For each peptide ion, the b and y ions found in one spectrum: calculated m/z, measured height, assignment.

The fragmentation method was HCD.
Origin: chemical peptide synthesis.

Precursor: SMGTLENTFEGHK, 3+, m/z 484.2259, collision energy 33
147.113(0.36) [y1] 219.080(0.80) [b2] 276.101(0.15) [b3] 284.172(0.41) [y2] 309.156(0.08) [y5 2+] 341.193(0.87) [y3] 359.680(0.06) [y6 2+] 377.149(0.06) [b4] 416.701(0.13) [y7 2+] 470.236(0.66) [y4]
481.222(0.16) [y8 2+] 490.233(0.04) [b5] 537.764(0.46) [y9 2+] 588.288(0.12) [y10 2+] 616.799(0.31) [y11 2+] 617.304(0.98) [y5] 682.319(0.03) [y12 2+] 718.352(0.56) [y6] 832.395(1.00) [y7] 961.437(0.87) [y8]
1074.521(0.23) [y9] 1232.591(0.01) [y11]

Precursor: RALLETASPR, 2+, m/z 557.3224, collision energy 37
175.119(0.64) [y1] 228.146(0.10) [b2] 272.172(0.37) [y2] 292.182(0.02) [b5 2+] 341.230(0.10) [b3] 342.706(0.03) [b6 2+] 359.204(0.12) [y3] 430.241(0.15) [y4] 454.314(0.17) [b4] 531.289(0.80) [y5]
583.356(0.58) [b5] 660.331(0.42) [y6] 684.404(0.34) [b6] 755.441(0.49) [b7] 773.415(0.56) [y7] 842.473(1.00) [b8] 886.499(0.59) [y8] 939.526(0.12) [b9] 957.536(1.00) [y9]

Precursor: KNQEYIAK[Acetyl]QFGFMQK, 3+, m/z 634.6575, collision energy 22
136.075(0.05) [immonium Y] 147.113(0.17) [y1] 275.171(0.12) [y2] 332.158(0.05) [b5 2+] 371.204(0.02) [b3] 379.189(0.14) [y6 2+] 388.701(0.06) [b6 2+] 406.212(0.16) [y3] 424.219(0.05) [b7 2+] 443.218(0.13) [y7 2+]
500.246(0.09) [b4] 509.272(0.54) [b8 2+] 528.271(0.40) [y8 2+] 553.280(0.16) [y4] 563.789(0.28) [y9 2+] 573.301(0.24) [b9 2+] 610.302(0.80) [y5] 620.331(0.11) [y10 2+] 646.835(0.32) [b10 2+] 663.310(0.42) [b5]
675.346(0.09) [b11 2+] 701.863(0.02) [y11 2+] 748.880(0.10) [b12 2+] 757.370(1.00) [y6] 776.394(0.64) [b6] 814.401(0.05) [b13 2+] 830.414(0.02) [y13 2+] 847.431(0.45) [b7] 878.430(0.17) [b14 2+] 885.429(0.76) [y7]
887.435(0.02) [y14 2+] 1017.536(0.25) [b8] 1055.534(0.20) [y8] 1126.571(0.22) [y9] 1145.595(0.14) [b9]

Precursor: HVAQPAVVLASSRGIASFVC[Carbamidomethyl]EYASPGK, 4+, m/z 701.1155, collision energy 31
147.113(0.11) [y1] 204.134(0.12) [y2] 237.135(0.34) [b2] 267.145(0.18) [b5 2+] 301.187(1.00) [y3] 302.664(0.38) [b6 2+] 308.172(0.09) [b3] 352.198(0.31) [b7 2+] 388.219(0.51) [y4] 401.732(0.39) [b8 2+]
436.230(0.65) [b4] 456.200(0.22) [y8 2+] 458.274(0.18) [b9 2+] 458.593(0.02) [b14 3+] 459.256(0.27) [y5] 493.793(0.10) [b10 2+] 496.288(0.02) [b15 3+] 505.734(0.08) [y9 2+] 537.309(0.02) [b11 2+] 604.320(0.47) [b6]
622.320(0.43) [y6] 658.875(0.06) [b13 2+] 687.386(0.16) [b14 2+] 703.389(0.68) [b7] 743.928(0.32) [b15 2+] 751.362(0.40) [y7] 779.447(0.34) [b16 2+] 802.457(0.45) [b8] 821.406(0.02) [y15 2+] 822.963(0.56) [b17 2+]
834.425(0.02) [b24 3+] 864.922(0.04) [y16 2+] 896.497(0.56) [b18 2+] 908.438(0.21) [y17 2+] 911.393(0.87) [y8] 915.541(0.05) [b9] 943.957(0.43) [y18 2+] 946.031(0.41) [b19 2+] 1000.499(0.36) [y19 2+] 1010.461(0.18) [y9]
1050.033(0.20) [y20 2+] 1090.568(0.15) [b21 2+] 1099.567(0.08) [y21 2+]